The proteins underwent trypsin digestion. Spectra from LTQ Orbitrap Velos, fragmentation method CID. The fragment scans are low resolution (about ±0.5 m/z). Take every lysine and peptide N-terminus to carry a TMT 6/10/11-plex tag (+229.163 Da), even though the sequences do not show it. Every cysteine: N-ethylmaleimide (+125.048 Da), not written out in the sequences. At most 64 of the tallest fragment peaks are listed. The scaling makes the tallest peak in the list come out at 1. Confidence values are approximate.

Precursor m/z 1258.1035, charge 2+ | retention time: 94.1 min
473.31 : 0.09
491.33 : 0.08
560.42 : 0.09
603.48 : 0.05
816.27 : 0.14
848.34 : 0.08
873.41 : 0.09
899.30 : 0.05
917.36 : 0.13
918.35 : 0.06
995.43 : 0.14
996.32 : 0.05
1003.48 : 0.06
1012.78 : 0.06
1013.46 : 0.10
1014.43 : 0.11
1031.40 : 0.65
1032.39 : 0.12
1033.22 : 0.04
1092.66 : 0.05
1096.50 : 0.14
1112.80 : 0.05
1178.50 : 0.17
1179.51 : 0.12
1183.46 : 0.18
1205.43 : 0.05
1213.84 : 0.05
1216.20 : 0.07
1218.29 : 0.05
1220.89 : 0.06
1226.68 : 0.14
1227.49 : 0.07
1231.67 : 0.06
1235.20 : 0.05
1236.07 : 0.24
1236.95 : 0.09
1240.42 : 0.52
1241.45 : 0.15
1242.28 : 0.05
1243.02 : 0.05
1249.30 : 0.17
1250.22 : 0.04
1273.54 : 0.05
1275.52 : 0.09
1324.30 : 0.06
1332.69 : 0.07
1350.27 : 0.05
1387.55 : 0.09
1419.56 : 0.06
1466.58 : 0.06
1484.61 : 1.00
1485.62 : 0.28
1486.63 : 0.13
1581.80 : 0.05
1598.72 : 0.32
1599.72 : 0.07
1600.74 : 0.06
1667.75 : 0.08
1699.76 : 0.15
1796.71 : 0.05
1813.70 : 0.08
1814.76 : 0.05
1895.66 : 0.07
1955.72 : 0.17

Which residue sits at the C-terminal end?
R (arginine).

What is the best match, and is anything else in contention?
SSSPNNTNPFGSTFCFGLQR
Reliability: firm, 99%

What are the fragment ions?
y6 at 848.34; y7 at 995.43; y8 at 1096.50; y9 at 1183.46; y10 at 1240.42; y11 at 1387.55; y12 at 1484.61; y13 at 1598.72; y14 at 1699.76; y15 at 1813.70; y17(2+) at 1012.78; b3 at 491.33; b6 at 816.27; b7 at 917.36; b8 at 1031.40; b10 at 1275.52; b11 at 1332.69; b12 at 1419.56; b14 at 1667.75; b15 at 1895.66; y12-H2O at 1466.58; y15-NH3 at 1796.71; b7-H2O at 899.30; b8-H2O at 1013.46; b8-NH3 at 1014.43; a8 at 1003.48; y4 or b3-H2O at 473.31; prec-H2O(2+) at 1249.30; b7+i at 918.35; y7+i at 996.32; b8+i at 1032.39; y10+i at 1241.45; y12+i at 1485.62; y13+i at 1599.72; y15+i at 1814.76

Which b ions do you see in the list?
b3, b6, b7, b8, b10, b11, b12, b14 and b15.

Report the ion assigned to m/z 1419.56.
That's b12 at m/z 1419.56, in other words the first 12 residues (SSSPNNTNPFGS), charge 1+.